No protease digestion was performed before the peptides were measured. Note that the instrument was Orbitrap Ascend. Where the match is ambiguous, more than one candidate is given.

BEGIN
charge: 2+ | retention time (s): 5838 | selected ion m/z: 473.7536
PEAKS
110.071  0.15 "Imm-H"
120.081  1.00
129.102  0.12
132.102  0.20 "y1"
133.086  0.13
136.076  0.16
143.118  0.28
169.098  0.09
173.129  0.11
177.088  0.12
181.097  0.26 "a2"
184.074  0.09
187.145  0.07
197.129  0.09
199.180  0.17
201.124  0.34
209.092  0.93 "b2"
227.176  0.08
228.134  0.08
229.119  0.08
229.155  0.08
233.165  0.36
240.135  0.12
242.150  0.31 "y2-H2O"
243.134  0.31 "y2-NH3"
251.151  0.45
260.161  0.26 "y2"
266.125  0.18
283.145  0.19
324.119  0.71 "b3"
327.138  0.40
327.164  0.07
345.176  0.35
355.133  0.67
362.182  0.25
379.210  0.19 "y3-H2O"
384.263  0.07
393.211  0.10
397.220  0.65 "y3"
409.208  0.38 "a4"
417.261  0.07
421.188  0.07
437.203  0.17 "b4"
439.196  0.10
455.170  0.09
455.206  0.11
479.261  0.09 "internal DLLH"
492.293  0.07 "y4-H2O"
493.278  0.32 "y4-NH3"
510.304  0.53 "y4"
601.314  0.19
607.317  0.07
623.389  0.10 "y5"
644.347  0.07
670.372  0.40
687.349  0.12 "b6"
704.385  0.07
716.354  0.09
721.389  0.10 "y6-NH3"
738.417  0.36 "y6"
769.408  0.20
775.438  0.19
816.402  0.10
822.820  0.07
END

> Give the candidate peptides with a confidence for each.
[-17.0265]-QPDLLHQL (very high, 99%)

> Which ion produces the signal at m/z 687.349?
The ion b6 gives the peak at m/z 687.349; it corresponds to the first 6 residues (QPDLLH), charge 1+.

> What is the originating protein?
Lysine-specific demethylase 5A (KDM5A, P29375), residues 529 to 536 (not unique: other genes encoding it, 3).

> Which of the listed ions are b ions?
b2, b3, b4 and b6.

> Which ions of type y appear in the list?
y1, y2, y3, y4, y5 and y6.